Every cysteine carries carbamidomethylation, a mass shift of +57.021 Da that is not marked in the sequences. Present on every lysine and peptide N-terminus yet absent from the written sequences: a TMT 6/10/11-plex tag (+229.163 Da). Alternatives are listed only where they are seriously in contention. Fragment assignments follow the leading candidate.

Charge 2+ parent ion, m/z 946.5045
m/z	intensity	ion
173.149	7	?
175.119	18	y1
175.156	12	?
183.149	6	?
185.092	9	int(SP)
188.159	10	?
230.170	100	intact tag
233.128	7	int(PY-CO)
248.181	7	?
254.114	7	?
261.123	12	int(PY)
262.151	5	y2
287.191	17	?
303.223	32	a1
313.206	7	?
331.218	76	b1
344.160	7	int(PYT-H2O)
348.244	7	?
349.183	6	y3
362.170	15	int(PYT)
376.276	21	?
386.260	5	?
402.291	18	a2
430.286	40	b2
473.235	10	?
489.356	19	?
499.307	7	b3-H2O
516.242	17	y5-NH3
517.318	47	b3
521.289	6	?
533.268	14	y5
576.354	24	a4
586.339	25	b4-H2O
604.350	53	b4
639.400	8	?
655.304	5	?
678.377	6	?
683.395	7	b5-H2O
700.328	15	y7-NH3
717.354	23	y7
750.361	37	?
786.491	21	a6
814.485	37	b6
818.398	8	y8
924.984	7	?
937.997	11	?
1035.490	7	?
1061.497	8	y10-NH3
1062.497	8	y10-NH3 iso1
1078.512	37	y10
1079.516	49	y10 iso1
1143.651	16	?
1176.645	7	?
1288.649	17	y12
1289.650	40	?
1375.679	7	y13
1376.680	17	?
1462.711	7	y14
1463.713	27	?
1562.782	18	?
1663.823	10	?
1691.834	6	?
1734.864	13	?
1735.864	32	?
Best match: TVSSPIPYTPSPSSSR
Estimated probability: 99%
Lower-ranked matches: n/a
Mods: only the fixed ones; Elemental formula: C80[13C]4H135N20[15N]O28; Share of listed intensity explained: 66%; Bonds covered: 11 of 15; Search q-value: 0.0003; Measured neutral mass: 1890.994 Da; Stretches of unproven order: P5-I6, P7-Y8, P10-S11, P12-S13

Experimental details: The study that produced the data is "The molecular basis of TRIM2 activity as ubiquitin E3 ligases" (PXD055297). Species listed for the study: Homo sapiens and Mus musculus. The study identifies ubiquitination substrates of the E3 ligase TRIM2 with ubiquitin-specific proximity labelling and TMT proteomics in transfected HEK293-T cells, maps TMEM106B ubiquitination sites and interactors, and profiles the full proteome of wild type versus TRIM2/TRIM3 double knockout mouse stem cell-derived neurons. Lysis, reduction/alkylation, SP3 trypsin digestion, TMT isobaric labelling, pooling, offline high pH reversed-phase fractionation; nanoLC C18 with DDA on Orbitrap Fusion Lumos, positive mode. Digestion enzyme: trypsin. Note that fragmentation was by HCD.